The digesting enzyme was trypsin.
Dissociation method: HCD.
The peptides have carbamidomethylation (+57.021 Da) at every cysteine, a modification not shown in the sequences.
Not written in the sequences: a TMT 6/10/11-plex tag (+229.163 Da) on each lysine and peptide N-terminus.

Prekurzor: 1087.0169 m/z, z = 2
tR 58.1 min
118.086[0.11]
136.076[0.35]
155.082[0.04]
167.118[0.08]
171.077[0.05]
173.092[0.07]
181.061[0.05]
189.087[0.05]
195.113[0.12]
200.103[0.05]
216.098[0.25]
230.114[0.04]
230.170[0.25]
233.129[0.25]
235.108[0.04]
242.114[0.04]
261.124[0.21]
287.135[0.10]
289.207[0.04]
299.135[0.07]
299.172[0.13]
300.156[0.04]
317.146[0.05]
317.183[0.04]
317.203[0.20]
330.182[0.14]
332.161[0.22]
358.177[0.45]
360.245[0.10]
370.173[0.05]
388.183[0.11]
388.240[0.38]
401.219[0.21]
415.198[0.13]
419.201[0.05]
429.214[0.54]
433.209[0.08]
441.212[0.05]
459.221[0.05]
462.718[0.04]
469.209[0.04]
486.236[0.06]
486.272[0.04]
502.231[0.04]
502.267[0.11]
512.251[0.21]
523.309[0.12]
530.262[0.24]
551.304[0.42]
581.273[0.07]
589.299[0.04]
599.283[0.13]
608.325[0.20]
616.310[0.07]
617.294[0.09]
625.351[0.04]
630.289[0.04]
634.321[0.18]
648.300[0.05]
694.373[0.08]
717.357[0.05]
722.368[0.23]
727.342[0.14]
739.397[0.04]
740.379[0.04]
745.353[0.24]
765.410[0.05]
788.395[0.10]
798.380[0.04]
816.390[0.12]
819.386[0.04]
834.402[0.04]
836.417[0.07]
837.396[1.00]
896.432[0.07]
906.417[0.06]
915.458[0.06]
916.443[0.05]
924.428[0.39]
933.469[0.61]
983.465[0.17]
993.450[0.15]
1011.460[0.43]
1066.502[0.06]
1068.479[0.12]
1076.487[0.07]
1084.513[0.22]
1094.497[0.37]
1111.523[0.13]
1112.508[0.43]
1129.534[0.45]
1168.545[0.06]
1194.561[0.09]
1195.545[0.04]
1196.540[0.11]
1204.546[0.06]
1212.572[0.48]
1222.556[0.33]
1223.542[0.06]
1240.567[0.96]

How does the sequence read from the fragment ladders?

Precursor record: m/z 1087.0169 | charge 2+ | neutral mass 2172.019 Da.

The y ladder begins at 19.018 (water plus a proton) and is read from the C-terminus:
y1 118.086: +99.068 = V
y3 317.183: +199.097 = a gap that may be A + Q (this step gives no order)
y 836.417: +519.234 = an unassigned stretch
y 933.469: +97.052 = P
MH+ minus the last y ion: 1239.56 = an unassigned stretch

b fragments, read from the N-terminus, starting with one proton (1.007):
b1 317.203: +316.196 = S with the terminal +229.16
b2 388.240: +71.037 = A
b3 551.304: +163.064 = Y
b4 608.325: +57.021 = G
b5 722.368: +114.043 = N
b6 837.396: +115.028 = D
b7 924.428: +87.032 = S
b8 1011.460: +87.032 = S
b9 1112.508: +101.048 = T
b10 1240.567: +128.059 = Q

Reading, N- to C-terminus: SAYGNDSSTQP[519.234][199.097]V (unresolved stretches are given as masses).

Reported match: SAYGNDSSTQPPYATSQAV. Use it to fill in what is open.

519.234 Da is PYATS, whose residues add up to 519.233.
199.097 Da is QA, whose residues add up to 199.096.
The peptide's calculated mass is 2172.017 Da.

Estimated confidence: high
Peak labels: {"118.086": "y1", "136.076": "imm(Y)", "155.082": "int AT-H2O", "167.118": "int PP-CO", "171.077": "int ST-H2O", "173.092": "int AT", "189.087": "int ST", "195.113": "int PP", "200.103": "int QA", "216.098": "int SQ", "230.114": "int TQ", "230.170": "intact tag", "233.129": "int PY-CO", "235.108": "int AY", "261.124": "int PY", "287.135": "int SQA", "289.207": "a1", "299.135": "int STQ-H2O", "299.172": "y3-H2O", "300.156": "y3-NH3", "317.146": "int STQ", "317.183": "y3", "317.203": "b1", "332.161": "int PYA", "358.177": "int PPY", "360.245": "a2", "388.183": "int ATSQ", "388.240": "b2", "429.214": "int PPYA", "433.209": "int PYAT", "486.236": "int QPPY", "523.309": "a3", "530.262": "int PPYAT", "551.304": "b3", "608.325": "b4", "617.294": "int PPYATS", "648.300": "int PYATSQ", "694.373": "a5", "722.368": "b5", "819.386": "b6-H2O", "836.417": "y8", "837.396": "b6", "896.432": "a7", "906.417": "b7-H2O", "915.458": "y9-H2O", "916.443": "y9-NH3", "924.428": "b7", "933.469": "y9", "983.465": "a8", "993.450": "b8-H2O", "1011.460": "b8", "1084.513": "a9", "1094.497": "b9-H2O", "1112.508": "b9", "1212.572": "a10", "1222.556": "b10-H2O", "1223.542": "b10-NH3", "1240.567": "b10"}